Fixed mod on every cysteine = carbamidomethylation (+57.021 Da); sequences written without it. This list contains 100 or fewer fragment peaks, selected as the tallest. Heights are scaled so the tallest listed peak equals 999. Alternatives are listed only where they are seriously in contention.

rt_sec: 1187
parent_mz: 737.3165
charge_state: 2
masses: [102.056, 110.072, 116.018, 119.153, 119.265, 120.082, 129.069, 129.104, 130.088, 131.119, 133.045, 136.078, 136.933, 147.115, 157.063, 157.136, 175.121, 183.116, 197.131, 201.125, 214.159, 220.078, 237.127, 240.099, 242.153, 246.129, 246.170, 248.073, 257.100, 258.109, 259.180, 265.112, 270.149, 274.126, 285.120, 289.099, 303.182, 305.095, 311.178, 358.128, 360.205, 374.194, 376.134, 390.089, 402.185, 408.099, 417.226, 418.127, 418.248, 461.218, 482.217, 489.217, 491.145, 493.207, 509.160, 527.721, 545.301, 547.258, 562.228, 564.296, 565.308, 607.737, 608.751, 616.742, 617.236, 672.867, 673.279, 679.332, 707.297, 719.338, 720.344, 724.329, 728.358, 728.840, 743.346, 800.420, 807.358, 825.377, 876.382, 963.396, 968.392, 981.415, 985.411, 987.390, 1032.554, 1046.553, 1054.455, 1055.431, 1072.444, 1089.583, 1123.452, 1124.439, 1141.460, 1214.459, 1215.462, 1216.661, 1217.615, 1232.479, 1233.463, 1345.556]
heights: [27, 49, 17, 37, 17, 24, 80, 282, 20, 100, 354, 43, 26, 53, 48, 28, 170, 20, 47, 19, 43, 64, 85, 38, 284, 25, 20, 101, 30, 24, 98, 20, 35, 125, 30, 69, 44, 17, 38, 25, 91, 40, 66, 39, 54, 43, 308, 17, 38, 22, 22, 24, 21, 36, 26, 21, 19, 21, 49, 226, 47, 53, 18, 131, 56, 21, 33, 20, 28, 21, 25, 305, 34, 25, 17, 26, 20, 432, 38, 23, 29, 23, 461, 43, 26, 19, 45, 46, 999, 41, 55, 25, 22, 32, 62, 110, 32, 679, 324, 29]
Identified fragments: 175.121 (y(1) +R); 303.182 (y(2) +Q); 360.205 (y(3) +G); 417.226 (y(4) +G); 564.296 (y(5) +F); 724.329 (y(6) +C); 825.377 (y(7) +T); 985.411 (y(8) +C); 493.207 (y(8)^2); 1072.444 (y(9) +S); 1232.479 (y(10) +C); 616.742 (y(10)^2); 1345.556 (y(11) +I); 673.279 (y(11)^2); 129.069 (b(2) +GA); 242.153 (b(3) +I); 402.185 (b(4) +C); 489.217 (b(5) +S); 707.297 (y(6)-NH3); 968.392 (y(8)-NH3); 527.721 (y(9)-H2O^2); 1214.459 (y(10)-H2O); 607.737 (y(10)-H2O^2); 214.159 (a(3)); 220.078 (int. CS-CO); 246.129 (int. IC-CO); 248.073 (int. CS); 274.126 (int. IC); 120.082 (Imm-F); 133.045 (Imm-C(cam))
Candidates: {"GAICSCTCFGGQR": "confident"}
Modified residues: only the fixed ones; Elemental formula: C57H92N20O20S3; Calculated monoisotopic mass: 1472.5959 Da; Mass error: +15.3 ppm; Backbone bonds with an ion: 11 of 12; Source protein: Fibronectin (FN1, P02751); Neutral mass: 1472.618 Da; Cleavage: one end was not made by the enzyme; Order not shown by the fragments: G1-A2

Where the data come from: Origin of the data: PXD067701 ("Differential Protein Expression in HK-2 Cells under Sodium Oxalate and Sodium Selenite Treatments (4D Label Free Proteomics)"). The sample was taken from Homo sapiens. Conditions of this sample: strain: HK-2; material: cells. Proteins were cut into peptides with trypsin. The peptide ions were fragmented by HCD; the mass spectrometer was Q Exactive.